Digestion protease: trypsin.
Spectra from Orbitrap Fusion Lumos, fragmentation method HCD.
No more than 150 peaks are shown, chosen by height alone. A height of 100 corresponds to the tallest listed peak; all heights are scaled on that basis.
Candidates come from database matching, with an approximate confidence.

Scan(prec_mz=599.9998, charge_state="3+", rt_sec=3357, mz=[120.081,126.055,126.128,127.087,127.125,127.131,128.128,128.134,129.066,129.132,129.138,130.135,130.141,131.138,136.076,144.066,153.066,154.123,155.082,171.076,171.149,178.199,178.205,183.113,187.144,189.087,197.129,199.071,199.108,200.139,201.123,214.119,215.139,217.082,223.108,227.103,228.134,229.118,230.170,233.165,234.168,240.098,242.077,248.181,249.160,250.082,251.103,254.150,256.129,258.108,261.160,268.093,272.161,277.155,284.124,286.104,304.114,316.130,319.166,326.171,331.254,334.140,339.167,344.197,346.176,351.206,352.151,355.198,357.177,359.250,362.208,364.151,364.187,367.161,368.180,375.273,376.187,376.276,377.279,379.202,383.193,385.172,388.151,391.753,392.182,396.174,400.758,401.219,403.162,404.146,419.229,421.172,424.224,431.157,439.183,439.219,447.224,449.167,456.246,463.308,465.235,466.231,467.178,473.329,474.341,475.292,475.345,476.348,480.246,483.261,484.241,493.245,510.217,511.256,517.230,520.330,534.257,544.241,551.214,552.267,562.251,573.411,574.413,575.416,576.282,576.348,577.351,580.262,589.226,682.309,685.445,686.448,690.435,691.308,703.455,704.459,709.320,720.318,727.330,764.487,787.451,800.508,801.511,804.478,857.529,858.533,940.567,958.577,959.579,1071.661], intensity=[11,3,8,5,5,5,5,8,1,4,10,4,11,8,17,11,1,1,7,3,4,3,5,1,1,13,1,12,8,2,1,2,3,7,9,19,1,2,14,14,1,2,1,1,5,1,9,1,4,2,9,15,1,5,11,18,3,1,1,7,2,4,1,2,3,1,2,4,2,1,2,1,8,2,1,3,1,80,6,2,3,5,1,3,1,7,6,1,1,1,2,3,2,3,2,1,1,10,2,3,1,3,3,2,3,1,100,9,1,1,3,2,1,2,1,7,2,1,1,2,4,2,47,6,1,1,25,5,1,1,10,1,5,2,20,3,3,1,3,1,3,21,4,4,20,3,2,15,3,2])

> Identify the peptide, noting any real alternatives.
DTSYLFITGPEVVK[TMT6plex]
ID confidence: very strong

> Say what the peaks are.
y2 = 475.35, y1 = 376.28, y3 = 574.41, y5 = 800.51, y6 = 857.53, y4 = 703.46, internal PE = 227.10, b3-H2O = 286.10, imm Y = 136.08, y7 = 958.58, whole tag = 230.17, internal LF-CO = 233.17, a2 = 189.09, b2-H2O = 199.07, internal GPE = 284.12, reporter ion = 130.14, imm F = 120.08, b4-H2O = 449.17, y4-H2O = 685.45, reporter ion = 129.14, internal SY = 251.10, y2 iso1 = 476.35, internal SY-CO = 223.11, internal LF = 261.16, reporter ion = 131.14, reporter ion = 126.13, internal SYL = 364.19, internal PE-CO = 199.11, reporter ion = 128.13, internal PEV = 326.17, b2 = 217.08, internal GP = 155.08, y5^2 = 400.76, y3 iso1 = 575.42, y1 iso1 = 377.28, internal GP-CO = 127.09, reporter ion = 127.13, reporter ion = 127.13, internal YL = 277.16, reporter ion = 128.13, internal TGPE = 385.17, b5 = 580.26, internal YL-CO = 249.16, internal TGP = 256.13, reporter ion = 129.13, y5 iso1 = 801.51, reporter ion = 130.14, b5-H2O = 562.25, internal TSY-H2O = 334.14, b6-H2O = 709.32, internal SYL-H2O = 346.18, y5-H2O^2 = 391.75, internal GPEV = 383.19, y7 iso1 = 959.58, b4 = 467.18, y6 iso1 = 858.53, b3 = 304.11, y4 iso1 = 704.46, b6 = 727.33, internal IT = 215.14, y8 = 1071.66, y7-H2O = 940.57, internal YLF = 424.22, internal FIT = 362.21, internal TSY = 352.15, a5 = 552.27, internal SYLF = 511.26, internal EV = 229.12, a4 = 439.18, internal FITG = 419.23, internal FIT-H2O = 344.20, y1-NH3 = 359.25, internal ITG-H2O = 254.15, internal EV-CO = 201.12, internal ITG = 272.16, y4-H2O iso1 = 686.45, internal LFIT = 475.29, internal TSYL = 465.24, internal IT-H2O = 197.13, internal LF-CO iso1 = 234.17, internal IT-CO = 187.14

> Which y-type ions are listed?
y1, y2, y3, y4, y5, y6, y7 and y8.

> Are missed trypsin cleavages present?
It has none.

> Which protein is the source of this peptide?
Propionyl-CoA carboxylase beta chain, mitochondrial (Pccb, Q99MN9), residues 221 to 234.